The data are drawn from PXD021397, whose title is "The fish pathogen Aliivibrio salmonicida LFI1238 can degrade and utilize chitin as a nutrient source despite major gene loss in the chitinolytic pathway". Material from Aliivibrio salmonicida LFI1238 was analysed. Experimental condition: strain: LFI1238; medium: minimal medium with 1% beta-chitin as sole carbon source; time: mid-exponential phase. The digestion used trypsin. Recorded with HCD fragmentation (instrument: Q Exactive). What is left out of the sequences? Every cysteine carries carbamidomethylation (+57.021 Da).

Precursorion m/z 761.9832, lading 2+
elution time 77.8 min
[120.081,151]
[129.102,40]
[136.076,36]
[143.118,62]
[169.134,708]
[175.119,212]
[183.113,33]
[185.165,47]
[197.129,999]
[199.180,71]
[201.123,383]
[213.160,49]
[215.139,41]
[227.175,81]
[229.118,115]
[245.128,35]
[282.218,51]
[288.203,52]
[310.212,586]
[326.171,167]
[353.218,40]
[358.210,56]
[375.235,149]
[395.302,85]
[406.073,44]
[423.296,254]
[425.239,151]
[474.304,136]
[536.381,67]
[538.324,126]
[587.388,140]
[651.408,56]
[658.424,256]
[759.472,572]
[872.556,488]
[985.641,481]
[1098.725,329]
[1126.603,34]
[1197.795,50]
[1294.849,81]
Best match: DIPVILLTALVSIR, 99%
Modifications: none; Elemental formula: C71H127N17O19; Monoisotopic mass: 1521.9494 Da; Mass error: +1.6 ppm; Matched intensity: 92%; Cleavages seen: 12 of 13; Protein's organism: Aliivibrio salmonicida; Neutral mass: 1521.952 Da; Order not shown by the fragments: D1-I2
Fragment matches:
internal PV 197.129
internal PV-28 169.134
internal IPV 310.212
y7 759.472
y8 872.556
y9 985.641
a2 201.123
y10 1098.725
y6 658.424
internal IPVI 423.296
y1 175.119
b3 326.171
b4 425.239
y3 375.235
y5 587.388
y4 474.304
b5 538.324
b2 229.118
internal IL 227.175
y12 1294.849
internal IL-28 199.180
internal PVILL 536.381
b6 651.408
y3-17 358.210
y2 288.203
y11 1197.795
internal VI 213.160
internal VI-28 185.165
internal LT 215.139